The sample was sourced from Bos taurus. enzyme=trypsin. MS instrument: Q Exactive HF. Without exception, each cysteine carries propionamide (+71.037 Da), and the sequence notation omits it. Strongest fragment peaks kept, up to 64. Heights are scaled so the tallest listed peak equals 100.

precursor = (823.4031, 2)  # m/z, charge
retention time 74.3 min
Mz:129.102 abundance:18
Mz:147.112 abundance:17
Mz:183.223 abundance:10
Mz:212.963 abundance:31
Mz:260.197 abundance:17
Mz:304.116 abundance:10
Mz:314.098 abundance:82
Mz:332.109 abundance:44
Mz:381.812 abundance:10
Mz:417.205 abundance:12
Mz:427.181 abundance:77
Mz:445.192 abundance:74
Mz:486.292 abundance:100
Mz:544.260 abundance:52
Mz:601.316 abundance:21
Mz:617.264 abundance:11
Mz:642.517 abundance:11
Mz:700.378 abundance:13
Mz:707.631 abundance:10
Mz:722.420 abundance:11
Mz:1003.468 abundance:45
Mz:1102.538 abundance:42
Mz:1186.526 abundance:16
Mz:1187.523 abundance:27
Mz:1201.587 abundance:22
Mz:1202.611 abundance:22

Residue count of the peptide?
The peptide has 14 residues.

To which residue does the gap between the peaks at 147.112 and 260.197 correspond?
The separation is 113.085, consistent with leucine or isoleucine (L/I) at residue mass 113.084.

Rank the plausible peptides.
[Acetyl]-SDSLVVCEVDPELK (confidence 0.99)

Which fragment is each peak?
129.10 y1-H2O+ | 147.11 y1+ | 260.20 y2+ | 304.12 a3+ | 314.10 b3-H2O+ | 332.11 b3+ | 427.18 b4-H2O+ | 445.19 b4+ | 486.29 y4+ | 544.26 b5+ | 601.32 y5+ | 700.38 y6+ | 1003.47 y8+ | 1102.54 y9+

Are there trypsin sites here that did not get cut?
No.

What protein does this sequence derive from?
Glia maturation factor gamma (GMFG, Q56JZ9), residues 2 to 15.

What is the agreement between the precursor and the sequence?
By calculation the m/z is 823.4031, which means an error of 0.0 ppm.

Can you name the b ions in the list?
b3, b4 and b5.